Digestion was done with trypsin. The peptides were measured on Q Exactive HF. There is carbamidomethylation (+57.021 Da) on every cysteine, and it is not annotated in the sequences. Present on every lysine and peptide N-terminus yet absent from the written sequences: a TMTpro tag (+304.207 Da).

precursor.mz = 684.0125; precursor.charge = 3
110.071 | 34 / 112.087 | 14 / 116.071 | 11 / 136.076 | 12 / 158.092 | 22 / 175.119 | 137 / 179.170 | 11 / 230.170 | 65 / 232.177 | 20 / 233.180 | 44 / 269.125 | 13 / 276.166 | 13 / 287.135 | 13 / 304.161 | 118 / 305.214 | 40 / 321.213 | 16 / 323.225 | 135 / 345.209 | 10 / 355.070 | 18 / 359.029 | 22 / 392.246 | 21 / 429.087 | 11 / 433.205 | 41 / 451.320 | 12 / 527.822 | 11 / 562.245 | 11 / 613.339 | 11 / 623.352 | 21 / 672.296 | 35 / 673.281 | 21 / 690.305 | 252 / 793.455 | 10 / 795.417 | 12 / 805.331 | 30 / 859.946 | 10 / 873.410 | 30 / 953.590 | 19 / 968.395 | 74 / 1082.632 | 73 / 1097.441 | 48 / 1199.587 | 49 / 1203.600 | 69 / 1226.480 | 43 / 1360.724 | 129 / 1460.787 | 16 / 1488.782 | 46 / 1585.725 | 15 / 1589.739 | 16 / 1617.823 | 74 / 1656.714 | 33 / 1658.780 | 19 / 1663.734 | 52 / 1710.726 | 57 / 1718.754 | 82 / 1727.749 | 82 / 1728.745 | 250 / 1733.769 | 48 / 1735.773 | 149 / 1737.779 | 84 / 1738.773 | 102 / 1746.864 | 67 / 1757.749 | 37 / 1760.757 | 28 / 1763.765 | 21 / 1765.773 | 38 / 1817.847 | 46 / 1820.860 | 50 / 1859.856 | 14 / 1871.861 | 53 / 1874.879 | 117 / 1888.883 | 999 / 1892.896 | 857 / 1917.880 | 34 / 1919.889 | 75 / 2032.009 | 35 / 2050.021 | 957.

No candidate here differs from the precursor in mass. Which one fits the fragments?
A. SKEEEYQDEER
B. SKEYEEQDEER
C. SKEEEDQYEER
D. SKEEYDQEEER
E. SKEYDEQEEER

Best fit: D

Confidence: secure, 99%
Identified fragments: y1+ 175.119, y2+ 304.161, y3+ 433.205, y4+ 562.245, y5+ 690.305, y6+ 805.331, y7+ 968.395, y8+ 1097.441, y9+ 1226.480, y10+ 1658.780, b1+ 392.246, b3+ 953.590, b4+ 1082.632, b5++ 623.352, b6+ 1360.724, b7+ 1488.782, b8+ 1617.823, b9+ 1746.864, y1-NH3+ 158.092, y2-NH3+ 287.135, y5-H2O+ 672.296, y5-NH3+ 673.281, a7+ 1460.787, precursor+ 2050.021, imm. R-NH3 112.087, imm. Y 136.076, tag ion 305.214